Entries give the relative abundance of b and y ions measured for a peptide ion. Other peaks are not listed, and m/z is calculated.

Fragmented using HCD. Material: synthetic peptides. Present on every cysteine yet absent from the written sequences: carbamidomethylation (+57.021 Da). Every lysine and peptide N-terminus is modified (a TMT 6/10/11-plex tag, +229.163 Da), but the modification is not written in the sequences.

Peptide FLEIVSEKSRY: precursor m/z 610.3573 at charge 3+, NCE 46
182.081|0.040[y1]  338.182|0.050[y2]  377.239|0.350[b1]  391.740|0.020[y4²⁺]  425.214|0.030[y3]  456.261|0.020[y5²⁺]
490.323|0.350[b2]  605.853|0.030[y8²⁺]  619.365|1.000[b3]  670.375|0.030[y9²⁺]  726.917|0.030[y10²⁺]  732.449|0.300[b4]
746.445|0.030[b9²⁺]  782.472|0.080[y4]  831.518|0.090[b5]  911.515|0.020[y5]  918.550|0.050[b6]  998.547|0.140[y6]
1097.615|0.100[y7]  1210.699|0.050[y8]  1339.742|0.050[y9]  1452.826|0.070[y10]

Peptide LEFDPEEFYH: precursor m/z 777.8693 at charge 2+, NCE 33
156.077|0.960[y1]  319.140|0.340[y2]  343.254|0.080[b1]  466.208|0.080[y3]  472.297|0.120[b2]  595.251|0.040[y4]
619.365|0.060[b3]  734.392|1.000[b4]  821.346|0.190[y6]  831.445|0.020[b5]  960.488|0.130[b6]  1089.530|0.300[b7]
1236.599|0.200[b8]

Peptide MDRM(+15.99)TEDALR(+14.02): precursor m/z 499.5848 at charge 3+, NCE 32
189.135|1.000[y1]  302.219|0.080[y2]  316.673|0.460[b3²⁺]  359.690|0.030[y6²⁺]  361.211|0.110[b1]  373.256|0.950[y3]
390.191|0.080[b4²⁺]  440.715|0.010[b5²⁺]  476.238|0.560[b2]  488.283|0.550[y4]  505.236|0.080[b6²⁺]  511.258|0.330[y8²⁺]
562.749|0.550[b7²⁺]  568.772|0.020[y9²⁺]  598.268|0.350[b8²⁺]  617.325|0.600[y5]  654.810|0.250[b9²⁺]  718.373|0.250[y6]
865.408|0.030[y7]  1195.528|0.020[b8]

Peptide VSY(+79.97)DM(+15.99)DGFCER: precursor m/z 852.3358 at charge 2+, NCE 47
175.119|0.940[y1]  304.162|0.220[y2]  329.239|0.570[b1]  416.271|0.310[b2]  464.192|0.100[y3]  611.261|0.070[y4]
659.300|0.060[b3]  668.282|1.000[y5]  774.327|0.350[b4]  783.309|0.110[y6]